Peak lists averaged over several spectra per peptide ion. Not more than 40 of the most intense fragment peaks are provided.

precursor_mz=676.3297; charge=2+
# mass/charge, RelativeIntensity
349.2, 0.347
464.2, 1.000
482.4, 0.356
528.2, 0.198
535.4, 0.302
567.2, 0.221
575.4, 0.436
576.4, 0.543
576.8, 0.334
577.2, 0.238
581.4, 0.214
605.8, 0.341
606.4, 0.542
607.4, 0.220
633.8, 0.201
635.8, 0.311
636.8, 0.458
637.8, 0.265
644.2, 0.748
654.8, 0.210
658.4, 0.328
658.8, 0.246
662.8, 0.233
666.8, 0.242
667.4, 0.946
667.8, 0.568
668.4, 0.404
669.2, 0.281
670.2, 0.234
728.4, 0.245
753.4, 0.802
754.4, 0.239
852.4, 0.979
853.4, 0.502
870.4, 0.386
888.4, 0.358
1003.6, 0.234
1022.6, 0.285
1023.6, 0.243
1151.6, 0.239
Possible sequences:
* TVEGIVM(+15.99)AADSSR, 0.99
Calculated mass: 1350.6449 Da; Bond coverage: 8 of 12
Matched peaks: 349.2 y3; 464.2 y4; 482.4 b5-H2O; 535.4 y5; 576.4 y11 2+; 581.4 b6-H2O; 606.4 y6; 607.4 y6 13C; 667.4 precursor-H2O 2+; 728.4 b7-H2O; 753.4 y7; 754.4 y7 13C; 852.4 y8; 853.4 y8 13C; 888.4 b9; 1003.6 b10; 1022.6 y10; 1151.6 y11

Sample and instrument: Sample origin: Danio rerio. The spectra were recorded with CID fragmentation. Fragment m/z values are accurate only to about 0.5.